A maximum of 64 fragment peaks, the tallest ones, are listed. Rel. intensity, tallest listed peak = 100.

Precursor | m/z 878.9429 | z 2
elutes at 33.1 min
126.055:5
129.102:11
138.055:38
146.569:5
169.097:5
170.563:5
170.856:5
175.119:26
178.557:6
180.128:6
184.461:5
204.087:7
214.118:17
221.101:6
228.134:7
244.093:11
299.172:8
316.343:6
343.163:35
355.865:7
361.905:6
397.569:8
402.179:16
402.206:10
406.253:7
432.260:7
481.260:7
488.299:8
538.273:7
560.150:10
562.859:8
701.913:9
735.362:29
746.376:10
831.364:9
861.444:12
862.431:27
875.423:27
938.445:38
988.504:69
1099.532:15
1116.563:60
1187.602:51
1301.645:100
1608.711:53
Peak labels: y1 = 175.119 | y4 = 488.299 | y6 = 746.376 | y7 = 875.423 | y8 = 988.504 | y9 = 1116.563 | y10 = 1187.602 | y11 = 1301.645 | b2 = 214.118 | b3 = 343.163 | y9-NH3 = 1099.532 | LN internal = 228.134 | NE internal = 244.093 | LNA internal = 299.172
What it could be:
1. VNELNAQLEEEKNAR	99%
Formula: C72H121N23O28; Theoretical neutral mass: 1755.8751 Da; Intensity explained: 54%; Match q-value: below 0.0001; Species: Schistosoma mansoni; Neutral mass: 1755.871 Da

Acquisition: Species sampled: Schistosoma mansoni. Experimental condition: material: esophageal fragment of adult worm; time: adult, 45 days after mouse infection. Digestion of the proteins employed trypsin. Source instrument: Q Exactive HF.